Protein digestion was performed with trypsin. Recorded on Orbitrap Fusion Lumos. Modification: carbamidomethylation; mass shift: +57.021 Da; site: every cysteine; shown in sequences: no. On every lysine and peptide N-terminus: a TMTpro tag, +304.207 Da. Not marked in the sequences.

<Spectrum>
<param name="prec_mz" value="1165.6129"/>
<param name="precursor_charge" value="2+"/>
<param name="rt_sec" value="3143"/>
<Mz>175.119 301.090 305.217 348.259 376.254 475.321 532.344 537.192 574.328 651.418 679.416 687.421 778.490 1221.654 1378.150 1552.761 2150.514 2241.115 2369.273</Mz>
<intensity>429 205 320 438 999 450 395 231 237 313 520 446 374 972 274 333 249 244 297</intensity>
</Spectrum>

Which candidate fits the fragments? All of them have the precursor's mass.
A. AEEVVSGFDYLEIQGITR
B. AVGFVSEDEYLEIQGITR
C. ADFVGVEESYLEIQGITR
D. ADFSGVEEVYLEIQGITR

B. Match counts for b and y ions: 4 for A, 10 for B, 4 for C and 4 for D.

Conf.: 0.90
Annotated peaks: 376.254 b1 | 1221.654 y10 | 679.416 b4 | 475.321 b2 | 687.421 y6 | 348.259 a1 | 175.119 y1 | 532.344 b3 | 778.490 b5 | 1552.761 y13 | 305.217 cleaved tag | 651.418 a4 | 574.328 y5